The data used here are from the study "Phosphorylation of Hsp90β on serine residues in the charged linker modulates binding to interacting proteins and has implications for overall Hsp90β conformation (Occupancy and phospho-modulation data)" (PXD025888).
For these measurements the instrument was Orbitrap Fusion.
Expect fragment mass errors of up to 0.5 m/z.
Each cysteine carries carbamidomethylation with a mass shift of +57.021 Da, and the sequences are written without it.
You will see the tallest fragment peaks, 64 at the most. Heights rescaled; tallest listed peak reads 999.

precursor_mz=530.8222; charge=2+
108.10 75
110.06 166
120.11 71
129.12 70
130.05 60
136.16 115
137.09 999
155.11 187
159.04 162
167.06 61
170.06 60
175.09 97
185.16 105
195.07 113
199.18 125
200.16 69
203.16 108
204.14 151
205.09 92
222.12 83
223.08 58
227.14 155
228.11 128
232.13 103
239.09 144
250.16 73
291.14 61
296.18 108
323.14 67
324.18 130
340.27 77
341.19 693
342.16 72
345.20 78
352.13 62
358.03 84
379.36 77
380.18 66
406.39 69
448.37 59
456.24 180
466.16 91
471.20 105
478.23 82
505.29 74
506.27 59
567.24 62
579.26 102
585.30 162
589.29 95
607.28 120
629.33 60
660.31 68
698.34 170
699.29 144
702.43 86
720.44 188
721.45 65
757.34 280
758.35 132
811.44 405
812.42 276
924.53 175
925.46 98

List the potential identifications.
* K(+8.01)ILIEDWK(+8.01)	0.99

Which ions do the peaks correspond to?
mz,ion
155.11,y1
341.19,y2
456.24,y3
585.30,y4
698.34,y5
811.44,y6
406.39,y6^2
924.53,y7
250.16,b2
720.44,b6
137.09,y1-H2O
323.14,y2-H2O
324.18,y2-NH3
567.24,y4-H2O
232.13,b2-H2O
345.20,b3-H2O
702.43,b6-H2O
222.12,a2
448.37,a4
159.04,immonium W
721.45,b6+i
925.46,y7+i